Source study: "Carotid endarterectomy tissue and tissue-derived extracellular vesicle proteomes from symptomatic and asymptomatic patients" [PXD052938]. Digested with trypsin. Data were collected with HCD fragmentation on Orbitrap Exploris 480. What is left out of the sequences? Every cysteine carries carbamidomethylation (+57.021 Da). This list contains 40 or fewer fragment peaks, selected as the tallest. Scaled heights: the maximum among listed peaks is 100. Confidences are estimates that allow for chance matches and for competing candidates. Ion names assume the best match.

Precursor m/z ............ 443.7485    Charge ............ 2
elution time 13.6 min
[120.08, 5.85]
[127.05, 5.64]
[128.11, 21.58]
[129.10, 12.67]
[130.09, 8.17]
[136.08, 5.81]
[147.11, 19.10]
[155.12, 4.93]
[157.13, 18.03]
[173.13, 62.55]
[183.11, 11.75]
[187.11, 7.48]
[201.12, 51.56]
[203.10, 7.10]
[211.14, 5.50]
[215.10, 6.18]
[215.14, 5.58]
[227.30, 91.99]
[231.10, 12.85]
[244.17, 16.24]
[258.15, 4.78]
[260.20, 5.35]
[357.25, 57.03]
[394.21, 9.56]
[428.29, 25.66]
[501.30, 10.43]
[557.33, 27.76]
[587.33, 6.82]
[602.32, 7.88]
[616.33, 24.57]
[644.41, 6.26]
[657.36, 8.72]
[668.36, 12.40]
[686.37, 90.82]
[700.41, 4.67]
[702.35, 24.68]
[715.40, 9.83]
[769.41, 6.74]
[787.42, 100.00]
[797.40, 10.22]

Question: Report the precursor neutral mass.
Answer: Evaluating 2 × (m/z − 1.00728) gives 885.482 Da.

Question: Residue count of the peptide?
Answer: Residue count: 8.

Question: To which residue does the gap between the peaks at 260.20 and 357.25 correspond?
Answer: The interval measures 97.05 and matches proline (P), residue mass 97.05.

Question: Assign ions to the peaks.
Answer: y1 at 147.11, y2 at 260.20, y3 at 357.25, y4 at 428.29, y5 at 557.33, y6 at 686.37, y7 at 787.42, y7^2 at 394.21, b2 at 201.12, y1-H2O at 129.10, y1-NH3 at 130.09, y6-H2O at 668.36, y7-H2O at 769.41, b2-H2O at 183.11, a2 at 173.13, int TE-CO at 203.10, int PL at 211.14, int TE at 231.10

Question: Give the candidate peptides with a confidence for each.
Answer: VTEEAPLK - 99%